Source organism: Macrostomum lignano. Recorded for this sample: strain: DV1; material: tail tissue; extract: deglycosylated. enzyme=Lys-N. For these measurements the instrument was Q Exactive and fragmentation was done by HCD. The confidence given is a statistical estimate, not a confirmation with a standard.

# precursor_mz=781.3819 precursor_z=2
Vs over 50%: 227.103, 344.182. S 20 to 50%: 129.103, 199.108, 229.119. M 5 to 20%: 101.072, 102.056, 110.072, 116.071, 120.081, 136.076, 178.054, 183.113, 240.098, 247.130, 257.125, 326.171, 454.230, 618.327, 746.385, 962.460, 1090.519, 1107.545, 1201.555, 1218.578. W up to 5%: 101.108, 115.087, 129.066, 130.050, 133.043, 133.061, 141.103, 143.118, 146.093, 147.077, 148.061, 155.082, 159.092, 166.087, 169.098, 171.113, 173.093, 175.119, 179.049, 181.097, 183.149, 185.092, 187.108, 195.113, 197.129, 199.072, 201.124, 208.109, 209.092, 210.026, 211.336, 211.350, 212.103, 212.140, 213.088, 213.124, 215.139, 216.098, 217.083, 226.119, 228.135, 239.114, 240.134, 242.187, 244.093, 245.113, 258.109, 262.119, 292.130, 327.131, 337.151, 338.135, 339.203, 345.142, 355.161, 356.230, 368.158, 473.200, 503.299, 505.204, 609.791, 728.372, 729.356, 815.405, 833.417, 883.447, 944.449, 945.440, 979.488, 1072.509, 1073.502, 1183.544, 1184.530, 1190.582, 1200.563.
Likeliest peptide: KLNFDQSEQQPEV
Certainty: 99%
Modified residues: none
Chemical formula: C67H104N18O25
Matched intensity: 45%
Cleavages seen: 10 of 12
Residues whose order the peaks leave open: K1-L2, E12-V13
Fragment annotation: {"247.130": "y(2)", "344.182": "y(3)", "242.187": "b(2)", "356.230": "b(3)", "503.299": "b(4)", "618.327": "b(5)", "746.385": "b(6)", "833.417": "b(7)", "962.460": "b(8)", "1090.519": "b(9)", "1218.578": "b(10)", "609.791": "b(10)^2", "229.119": "y(2)-18", "326.171": "y(3)-18", "454.230": "y(4)-18", "339.203": "b(3)-17", "728.372": "b(6)-18", "729.356": "b(6)-17", "815.405": "b(7)-18", "945.440": "b(8)-17", "1072.509": "b(9)-18", "1073.502": "b(9)-17", "1200.563": "b(10)-18", "1201.555": "b(10)-17", "101.108": "a(1)", "1190.582": "a(10)", "327.131": "int QSE-18", "337.151": "int QPE-18", "345.142": "int QSE", "355.161": "int QPE", "473.200": "int QSEQ", "505.204": "int NFDQ", "101.072": "imm. Q", "102.056": "imm. E", "120.081": "imm. F"}